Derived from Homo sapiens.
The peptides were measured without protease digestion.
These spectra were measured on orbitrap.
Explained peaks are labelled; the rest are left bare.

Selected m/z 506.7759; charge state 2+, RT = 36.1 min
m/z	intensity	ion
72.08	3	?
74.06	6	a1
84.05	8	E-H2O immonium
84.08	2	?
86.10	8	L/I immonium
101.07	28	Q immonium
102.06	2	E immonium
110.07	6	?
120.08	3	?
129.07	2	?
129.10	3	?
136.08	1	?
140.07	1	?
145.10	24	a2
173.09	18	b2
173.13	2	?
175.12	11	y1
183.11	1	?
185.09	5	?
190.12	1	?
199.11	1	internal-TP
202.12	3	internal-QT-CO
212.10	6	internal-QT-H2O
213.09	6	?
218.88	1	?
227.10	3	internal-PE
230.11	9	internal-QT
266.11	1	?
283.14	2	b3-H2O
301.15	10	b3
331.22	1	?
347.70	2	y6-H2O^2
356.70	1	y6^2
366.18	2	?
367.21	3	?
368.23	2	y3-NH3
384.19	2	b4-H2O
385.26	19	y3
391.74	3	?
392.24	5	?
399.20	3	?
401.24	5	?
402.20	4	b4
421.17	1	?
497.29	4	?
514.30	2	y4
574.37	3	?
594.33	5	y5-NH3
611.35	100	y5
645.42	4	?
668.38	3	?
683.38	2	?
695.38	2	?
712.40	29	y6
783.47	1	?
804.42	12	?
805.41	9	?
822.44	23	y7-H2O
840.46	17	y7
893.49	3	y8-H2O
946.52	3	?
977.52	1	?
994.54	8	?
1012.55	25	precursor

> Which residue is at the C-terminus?
R, arginine.

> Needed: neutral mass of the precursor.
Evaluating 2 × (m/z − 1.00728) gives 1011.537 Da.

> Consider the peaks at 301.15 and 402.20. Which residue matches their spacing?
The observed gap, 101.05, agrees with the residue mass of threonine (T), 101.05.

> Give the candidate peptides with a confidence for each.
TAQTPEPLR (99%)

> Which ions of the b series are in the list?
b2, b3 and b4.

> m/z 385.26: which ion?
m/z 385.26 is labelled y3, which refers to the last 3 residues (PLR), charge 1+.

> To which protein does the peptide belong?
Ras GTPase-activating-like protein IQGAP3 (IQGAP3, Q86VI3), residues 1412 to 1420.

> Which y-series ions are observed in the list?
y1, y3, y4, y5, y6 and y7.